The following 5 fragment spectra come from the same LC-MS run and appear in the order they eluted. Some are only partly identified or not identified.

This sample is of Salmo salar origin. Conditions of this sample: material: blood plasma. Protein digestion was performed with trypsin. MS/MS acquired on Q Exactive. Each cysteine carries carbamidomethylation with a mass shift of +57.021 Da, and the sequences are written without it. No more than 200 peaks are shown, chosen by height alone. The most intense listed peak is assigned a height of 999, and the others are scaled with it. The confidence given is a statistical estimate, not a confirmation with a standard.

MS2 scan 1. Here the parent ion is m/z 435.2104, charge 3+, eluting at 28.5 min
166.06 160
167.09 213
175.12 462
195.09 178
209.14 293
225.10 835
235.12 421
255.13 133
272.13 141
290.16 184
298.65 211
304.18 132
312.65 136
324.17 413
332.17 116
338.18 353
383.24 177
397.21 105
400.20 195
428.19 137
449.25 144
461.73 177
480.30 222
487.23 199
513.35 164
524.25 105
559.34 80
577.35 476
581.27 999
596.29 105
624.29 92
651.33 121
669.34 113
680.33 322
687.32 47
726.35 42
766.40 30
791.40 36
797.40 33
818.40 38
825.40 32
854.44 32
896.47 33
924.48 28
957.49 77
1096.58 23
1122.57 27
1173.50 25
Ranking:
  SHVYHVGFSN[+0.9840]R, probability 95%
Precursor mass error: -0.9 ppm | Intensity explained: 45% | Protein: Alpha-2-macroglobulin (LOC106580921, A0A1S3NRT6) | Location: 711-721
Peak assignments: y1 at 175.12 | b2 at 225.10 | y2-H2O at 272.13 | b5(2+) at 312.65 | b3 at 324.17 | y7-H2O(2+) at 400.20 | b4 at 487.23 | y4 at 524.25 | y5 at 581.27 | a5 at 596.29 | b5 at 624.29 | y6 at 680.33

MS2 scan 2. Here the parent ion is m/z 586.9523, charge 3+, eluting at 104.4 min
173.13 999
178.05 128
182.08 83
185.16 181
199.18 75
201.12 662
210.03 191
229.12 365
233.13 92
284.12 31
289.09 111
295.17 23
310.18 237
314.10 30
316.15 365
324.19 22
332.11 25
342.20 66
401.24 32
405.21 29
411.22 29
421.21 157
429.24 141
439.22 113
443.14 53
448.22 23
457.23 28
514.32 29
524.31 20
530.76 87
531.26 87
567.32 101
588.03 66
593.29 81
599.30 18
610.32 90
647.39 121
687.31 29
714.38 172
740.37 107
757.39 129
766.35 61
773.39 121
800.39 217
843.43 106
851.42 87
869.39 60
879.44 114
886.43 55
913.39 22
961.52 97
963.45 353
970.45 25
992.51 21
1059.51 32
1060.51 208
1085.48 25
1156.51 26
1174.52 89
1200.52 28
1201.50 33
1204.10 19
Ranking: not identified

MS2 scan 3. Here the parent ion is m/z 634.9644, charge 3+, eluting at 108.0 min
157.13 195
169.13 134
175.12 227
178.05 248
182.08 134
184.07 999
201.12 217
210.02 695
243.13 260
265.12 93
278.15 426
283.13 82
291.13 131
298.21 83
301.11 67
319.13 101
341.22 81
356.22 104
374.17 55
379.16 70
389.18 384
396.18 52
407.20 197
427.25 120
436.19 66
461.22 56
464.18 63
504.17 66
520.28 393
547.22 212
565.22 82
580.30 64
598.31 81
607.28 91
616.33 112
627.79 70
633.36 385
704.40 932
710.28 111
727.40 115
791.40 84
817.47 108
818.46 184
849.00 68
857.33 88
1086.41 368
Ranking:
  YN[+0.9840]ANTYENDIALIEMK, probability 70%
  YNAN[+0.9840]TYENDIALIEMK, probability 25%
The peaks do not settle the modification site.
Protein: LOW QUALITY PROTEIN: complement factor I (cfi, A0ABM3EF61) | Location: 524-539
Peak assignments (first sequence): internal IE at 243.13 | internal TY at 265.12 | y2 at 278.15 | internal IAL at 298.21 | internal N[+0.9840]AN at 301.11 | internal LIE at 356.22 | internal IEM at 374.17 | internal NTY at 379.16 | y3-H2O at 389.18 | y3 at 407.20 | internal ALIE at 427.25 | b4 at 464.18 | y4 at 520.28 | b5-H2O at 547.22 | b5 at 565.22 | y5 at 633.36 | y6 at 704.40 | b6-H2O at 710.28 | b7 at 857.33 | b9 at 1086.41

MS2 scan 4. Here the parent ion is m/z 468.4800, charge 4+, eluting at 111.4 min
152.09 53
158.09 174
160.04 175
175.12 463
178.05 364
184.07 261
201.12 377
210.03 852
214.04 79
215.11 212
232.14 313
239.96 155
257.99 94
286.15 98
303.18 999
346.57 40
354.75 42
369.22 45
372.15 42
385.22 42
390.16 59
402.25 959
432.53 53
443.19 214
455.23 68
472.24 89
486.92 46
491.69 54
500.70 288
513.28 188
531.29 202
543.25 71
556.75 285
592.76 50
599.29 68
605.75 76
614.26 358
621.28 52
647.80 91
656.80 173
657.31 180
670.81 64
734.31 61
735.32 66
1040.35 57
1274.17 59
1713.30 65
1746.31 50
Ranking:
  DLKDFDLDINLEVAGR with a potassium ion in place of a proton (+37.956 Da); the site is not settled, probability 90%
Peak assignments: y3(2+) at 152.09 | y1-NH3 at 158.09 | y1 at 175.12 | a2 at 201.12 | y2-NH3 at 215.11 | y2 at 232.14 | y3-NH3 at 286.15 | y3 at 303.18 | y4-NH3 at 385.22 | y4 at 402.25 | b7(2+) at 443.19 | b4 at 472.24 | b8-H2O(2+) at 491.69 | b8(2+) at 500.70 | y5-H2O at 513.28 | y5 at 531.29 | b10-NH3(2+) at 605.75 | b10(2+) at 614.26 | b11(2+) at 670.81 | b12(2+) at 735.32

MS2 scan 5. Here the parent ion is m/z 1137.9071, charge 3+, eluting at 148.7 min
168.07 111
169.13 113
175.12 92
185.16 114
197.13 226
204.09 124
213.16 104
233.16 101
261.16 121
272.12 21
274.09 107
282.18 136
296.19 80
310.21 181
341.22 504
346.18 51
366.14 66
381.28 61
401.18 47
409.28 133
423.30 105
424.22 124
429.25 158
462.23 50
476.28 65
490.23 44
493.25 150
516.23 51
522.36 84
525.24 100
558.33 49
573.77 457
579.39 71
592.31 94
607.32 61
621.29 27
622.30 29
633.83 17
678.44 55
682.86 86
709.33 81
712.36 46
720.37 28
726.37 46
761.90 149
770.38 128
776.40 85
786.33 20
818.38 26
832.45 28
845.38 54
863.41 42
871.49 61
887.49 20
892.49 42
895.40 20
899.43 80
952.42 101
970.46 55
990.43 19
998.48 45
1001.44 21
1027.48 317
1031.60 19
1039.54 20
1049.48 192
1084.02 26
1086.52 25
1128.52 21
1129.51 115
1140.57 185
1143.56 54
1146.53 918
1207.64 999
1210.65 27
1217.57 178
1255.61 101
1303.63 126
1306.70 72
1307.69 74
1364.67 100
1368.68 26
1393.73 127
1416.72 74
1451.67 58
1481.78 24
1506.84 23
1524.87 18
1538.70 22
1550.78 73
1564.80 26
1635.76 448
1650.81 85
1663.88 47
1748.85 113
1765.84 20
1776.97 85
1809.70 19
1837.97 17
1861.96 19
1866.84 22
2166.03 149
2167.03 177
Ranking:
  VPVLLGVTN[+0.9840]HEFGWILPSSFAPPGWSEGFNR, probability 95%
Precursor mass error: -2.7 ppm | Intensity explained: 46%
Peak assignments: a2 at 169.13 | y1 at 175.12 | internal VL-CO at 185.16 | b2 at 197.13 | internal VL at 213.16 | internal PSS at 272.12 | b3 at 296.19 | internal PVL at 310.21 | a4 at 381.28 | b4 at 409.28 | internal PVLL at 423.30 | internal PSSFA at 490.23 | y4 at 493.25 | y9-H2O(2+) at 516.23 | b5 at 522.36 | y9(2+) at 525.24 | y10(2+) at 573.77 | b6 at 579.39 | y5 at 622.30 | b7 at 678.44 | b13(2+) at 682.86 | y6 at 709.33 | y15(2+) at 818.38 | b15(2+) at 832.45 | y7 at 895.40 | y8 at 952.42 | b10 at 1031.60 | y9 at 1049.48 | y10-H2O at 1128.52 | y10-NH3 at 1129.51 | y10 at 1146.53 | y11 at 1217.57 | b12 at 1307.69 | y13 at 1451.67 | y14 at 1538.70 | b14 at 1550.78 | y15 at 1635.76 | b15 at 1663.88 | y16 at 1748.85 | b16 at 1776.97